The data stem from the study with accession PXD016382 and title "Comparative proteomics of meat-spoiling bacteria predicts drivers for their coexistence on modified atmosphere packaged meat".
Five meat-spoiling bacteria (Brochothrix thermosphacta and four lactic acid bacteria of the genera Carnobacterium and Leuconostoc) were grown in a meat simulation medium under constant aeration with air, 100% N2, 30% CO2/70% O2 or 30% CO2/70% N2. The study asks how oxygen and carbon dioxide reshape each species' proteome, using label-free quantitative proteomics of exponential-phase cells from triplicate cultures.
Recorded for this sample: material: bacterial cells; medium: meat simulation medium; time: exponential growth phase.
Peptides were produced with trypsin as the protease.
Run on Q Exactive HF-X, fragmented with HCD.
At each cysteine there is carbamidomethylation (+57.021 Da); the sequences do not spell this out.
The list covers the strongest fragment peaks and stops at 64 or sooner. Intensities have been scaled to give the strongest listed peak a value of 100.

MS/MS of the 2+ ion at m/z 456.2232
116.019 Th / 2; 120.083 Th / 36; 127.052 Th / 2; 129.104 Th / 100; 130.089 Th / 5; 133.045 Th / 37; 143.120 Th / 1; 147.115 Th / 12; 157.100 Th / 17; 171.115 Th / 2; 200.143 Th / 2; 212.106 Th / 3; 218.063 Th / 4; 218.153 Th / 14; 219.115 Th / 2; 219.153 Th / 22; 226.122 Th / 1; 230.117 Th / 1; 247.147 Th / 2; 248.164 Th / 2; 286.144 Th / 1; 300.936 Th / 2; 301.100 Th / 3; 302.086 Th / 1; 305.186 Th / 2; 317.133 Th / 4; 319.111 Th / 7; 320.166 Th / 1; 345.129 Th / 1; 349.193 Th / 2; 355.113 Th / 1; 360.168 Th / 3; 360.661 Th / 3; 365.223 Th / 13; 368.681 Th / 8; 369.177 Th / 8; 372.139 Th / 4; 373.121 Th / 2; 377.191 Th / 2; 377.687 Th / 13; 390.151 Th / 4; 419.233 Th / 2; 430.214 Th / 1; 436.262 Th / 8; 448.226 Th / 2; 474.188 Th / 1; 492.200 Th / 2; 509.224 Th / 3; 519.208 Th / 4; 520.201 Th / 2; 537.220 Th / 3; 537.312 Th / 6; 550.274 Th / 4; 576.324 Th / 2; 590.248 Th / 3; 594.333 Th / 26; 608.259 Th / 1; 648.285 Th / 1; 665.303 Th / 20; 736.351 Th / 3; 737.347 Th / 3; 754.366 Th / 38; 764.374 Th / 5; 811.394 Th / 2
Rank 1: FVDMNGTK
Match confidence: near certain, 99%
Mods: none; Calculated mass: 910.4219 Da; Matched intensity: 43%; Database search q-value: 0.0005; Precursor neutral mass: 910.432 Da
Explained peaks:
y_1	147.115
y_2	248.164
y_3	305.186
y_4	419.233
y_5	550.274
y_6	665.303
y_7	764.374
b_2	247.147
y_1-H2O	129.104
y_1-NH3	130.089
a_2	219.153
immonium F	120.083
Probable second peptide in the scan: GVCGTAFAK, 2+, precursor 455.73. Ions: b_2 157.100, y_2 218.153, b_3 317.133, y_3 365.223, y_4 436.262, y_5 537.312, y_6 594.333, y_7 754.366